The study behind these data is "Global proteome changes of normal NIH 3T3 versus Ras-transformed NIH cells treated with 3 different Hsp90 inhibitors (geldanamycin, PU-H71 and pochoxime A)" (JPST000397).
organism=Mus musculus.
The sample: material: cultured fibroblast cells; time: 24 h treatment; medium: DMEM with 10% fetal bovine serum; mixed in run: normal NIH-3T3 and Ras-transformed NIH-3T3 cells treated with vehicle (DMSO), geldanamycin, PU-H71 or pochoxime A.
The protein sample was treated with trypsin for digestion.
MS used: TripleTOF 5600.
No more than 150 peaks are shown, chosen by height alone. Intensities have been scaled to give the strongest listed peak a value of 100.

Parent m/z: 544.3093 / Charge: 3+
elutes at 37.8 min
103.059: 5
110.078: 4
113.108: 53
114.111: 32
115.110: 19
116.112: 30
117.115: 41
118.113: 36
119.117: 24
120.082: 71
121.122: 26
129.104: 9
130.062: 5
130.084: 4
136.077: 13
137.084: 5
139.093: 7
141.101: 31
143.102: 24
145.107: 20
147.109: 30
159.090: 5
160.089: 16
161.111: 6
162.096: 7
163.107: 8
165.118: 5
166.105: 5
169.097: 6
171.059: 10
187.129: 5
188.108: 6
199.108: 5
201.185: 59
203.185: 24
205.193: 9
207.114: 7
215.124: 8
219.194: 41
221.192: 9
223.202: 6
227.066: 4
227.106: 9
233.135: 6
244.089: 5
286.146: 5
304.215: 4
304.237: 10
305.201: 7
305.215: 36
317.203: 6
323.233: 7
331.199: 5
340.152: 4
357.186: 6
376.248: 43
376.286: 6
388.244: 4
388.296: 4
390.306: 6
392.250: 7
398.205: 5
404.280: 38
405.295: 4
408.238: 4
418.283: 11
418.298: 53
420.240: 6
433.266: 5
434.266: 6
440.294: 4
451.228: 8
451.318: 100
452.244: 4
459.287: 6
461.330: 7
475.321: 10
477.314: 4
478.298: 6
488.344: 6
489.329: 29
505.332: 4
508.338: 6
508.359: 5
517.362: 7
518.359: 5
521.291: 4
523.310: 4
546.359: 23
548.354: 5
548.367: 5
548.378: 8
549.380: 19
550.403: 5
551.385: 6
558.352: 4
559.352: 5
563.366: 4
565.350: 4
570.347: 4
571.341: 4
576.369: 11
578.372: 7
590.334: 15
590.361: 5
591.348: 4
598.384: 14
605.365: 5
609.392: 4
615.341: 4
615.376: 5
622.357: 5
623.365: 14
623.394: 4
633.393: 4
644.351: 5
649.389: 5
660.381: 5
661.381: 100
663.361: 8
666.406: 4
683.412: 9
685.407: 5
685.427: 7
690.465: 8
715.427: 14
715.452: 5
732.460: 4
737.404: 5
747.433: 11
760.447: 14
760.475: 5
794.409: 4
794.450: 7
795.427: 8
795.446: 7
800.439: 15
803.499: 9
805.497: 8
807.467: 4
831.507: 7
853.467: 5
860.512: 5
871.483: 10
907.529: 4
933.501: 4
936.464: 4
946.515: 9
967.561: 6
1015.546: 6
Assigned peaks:
451.318	y1
598.384	y2
685.427	y3
800.439	y4
871.483	y5
418.298	b1
546.359	b2
661.381	b3
760.447	b4
946.515	b6
853.467	y5-H2O
644.351	b3-NH3
1015.546	b7-H2O
390.306	a1
518.359	a2
633.393	a3
732.460	a4
305.215	whole tag
113.108	tag reporter
114.111	tag reporter
115.110	tag reporter
116.112	tag reporter
117.115	tag reporter
118.113	tag reporter
119.117	tag reporter
121.122	tag reporter
Match: (+304.21)-LQDVADSFK(+304.21) (prob. 0.99)
Chemical formula: C59[13C]14H119N17[15N]2O22 | Error: -7.8 ppm | Bonds covered: 8 of 8 | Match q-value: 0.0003 | From protein: E3 SUMO-protein ligase RanBP2 (Ranbp2, Q9ERU9) | Organism: Mus musculus | Residues the ladder does not order: none